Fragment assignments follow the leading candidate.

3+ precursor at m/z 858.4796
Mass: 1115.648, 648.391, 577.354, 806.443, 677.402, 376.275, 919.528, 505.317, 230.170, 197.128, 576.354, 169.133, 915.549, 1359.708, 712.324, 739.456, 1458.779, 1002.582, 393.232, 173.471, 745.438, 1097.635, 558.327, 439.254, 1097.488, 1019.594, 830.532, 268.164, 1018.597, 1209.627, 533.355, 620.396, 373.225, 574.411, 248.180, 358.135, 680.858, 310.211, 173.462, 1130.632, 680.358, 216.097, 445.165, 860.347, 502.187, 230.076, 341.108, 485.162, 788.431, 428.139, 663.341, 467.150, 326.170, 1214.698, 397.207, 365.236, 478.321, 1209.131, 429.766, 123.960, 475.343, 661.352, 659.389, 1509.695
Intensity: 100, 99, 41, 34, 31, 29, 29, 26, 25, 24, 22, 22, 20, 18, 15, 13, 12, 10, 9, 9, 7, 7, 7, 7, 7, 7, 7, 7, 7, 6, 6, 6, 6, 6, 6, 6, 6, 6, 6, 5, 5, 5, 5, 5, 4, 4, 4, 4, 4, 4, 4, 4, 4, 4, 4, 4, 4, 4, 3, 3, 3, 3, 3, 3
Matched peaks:
376.28,y_1
505.32,y_2
576.35,y_3
677.40,y_4
806.44,y_5
919.53,y_6
1018.60,y_7
1115.65,y_8
558.33,y_8 2+
393.23,b_1
577.35,b_3
648.39,b_4
745.44,b_5
915.55,b_7
1002.58,b_8
1130.63,b_9
1359.71,b_11
1458.78,b_12
659.39,y_4-H2O
788.43,y_5-H2O
1097.64,y_8-H2O
365.24,a_1
478.32,a_2
620.40,a_4
169.13,int VP-CO
197.13,int VP
216.10,int SQ
230.08,int ND
268.16,int PLG
310.21,int PVI
358.14,int QND
439.25,int PVIE
445.17,int SQND
230.17,cleaved tag
1019.59,y_7 isotope
Sequence: (tmt)-YIAAPLGSQNDVPVIETAEK(tmt)
Reliability: 0.99
Runners-up: none found
Matched intensity: 80% | Bond coverage: 16 of 19 | From protein: Putative bifunctional purine biosynthesis protein (CTHT_0057880, G0SCN7) | Location: 559-578 | Taxon: Chaetomium thermophilum | Observed mass: 2572.417 Da

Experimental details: The sample was taken from Thermochaetoides thermophila. Recorded for this sample: strain: CGMCC 3.17990; material: mycelium; medium: CCM medium; time: 3 days growth; temperature: 30, 50 and 55 °C mixed in one TMT set; fraction: 16. Protein digestion was performed with trypsin. Measured on Q Exactive Plus (HCD).